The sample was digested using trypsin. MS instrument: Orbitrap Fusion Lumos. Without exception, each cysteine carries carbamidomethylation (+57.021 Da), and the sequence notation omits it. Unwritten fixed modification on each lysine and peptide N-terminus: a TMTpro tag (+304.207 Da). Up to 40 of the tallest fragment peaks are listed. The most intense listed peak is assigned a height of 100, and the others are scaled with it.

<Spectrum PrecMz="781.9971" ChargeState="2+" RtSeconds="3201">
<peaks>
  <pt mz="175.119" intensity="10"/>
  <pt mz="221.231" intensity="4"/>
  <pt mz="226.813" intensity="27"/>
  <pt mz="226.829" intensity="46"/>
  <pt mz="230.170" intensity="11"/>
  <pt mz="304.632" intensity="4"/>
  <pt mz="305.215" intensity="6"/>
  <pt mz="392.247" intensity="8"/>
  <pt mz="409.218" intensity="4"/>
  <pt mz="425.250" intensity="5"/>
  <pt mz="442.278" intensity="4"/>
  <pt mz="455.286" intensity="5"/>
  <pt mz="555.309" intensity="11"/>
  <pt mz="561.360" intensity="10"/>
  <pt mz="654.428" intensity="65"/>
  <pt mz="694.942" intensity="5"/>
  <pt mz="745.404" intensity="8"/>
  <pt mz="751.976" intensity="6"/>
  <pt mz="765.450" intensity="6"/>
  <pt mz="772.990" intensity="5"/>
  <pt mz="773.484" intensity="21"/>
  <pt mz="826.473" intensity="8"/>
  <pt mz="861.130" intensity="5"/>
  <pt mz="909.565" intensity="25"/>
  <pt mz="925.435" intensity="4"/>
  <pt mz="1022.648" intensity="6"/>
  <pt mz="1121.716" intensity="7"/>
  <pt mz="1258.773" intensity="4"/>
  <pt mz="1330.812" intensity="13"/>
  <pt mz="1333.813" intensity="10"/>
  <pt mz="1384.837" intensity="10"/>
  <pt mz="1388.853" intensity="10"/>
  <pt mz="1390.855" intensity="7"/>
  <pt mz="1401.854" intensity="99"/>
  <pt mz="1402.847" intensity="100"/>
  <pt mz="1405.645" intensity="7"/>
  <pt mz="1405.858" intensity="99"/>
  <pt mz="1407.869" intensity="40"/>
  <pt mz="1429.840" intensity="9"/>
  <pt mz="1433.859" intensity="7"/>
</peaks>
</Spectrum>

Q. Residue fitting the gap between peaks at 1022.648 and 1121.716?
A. Observed 99.068, residue mass 99.068, matched to valine (V).

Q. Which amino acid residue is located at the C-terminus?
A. Arginine, symbol R.

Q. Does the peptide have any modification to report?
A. Negative.

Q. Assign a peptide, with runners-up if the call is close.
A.
1. KGDIVGPIR	very high, 99%

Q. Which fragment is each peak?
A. 175.119 = y1, 305.215 = whole tag, 425.250 = y4-NH3, 442.278 = y4, 561.360 = b5++, 654.428 = y6, 694.942 = b8++, 772.990 = precursor-H2O++, 773.484 = precursor-NH3++, 826.473 = y8, 909.565 = b3, 1022.648 = b4, 1121.716 = b5, 1258.773 = b7-NH3

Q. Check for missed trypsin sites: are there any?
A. The sequence shows 1: after K1.

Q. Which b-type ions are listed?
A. b3, b4, b5 and b8.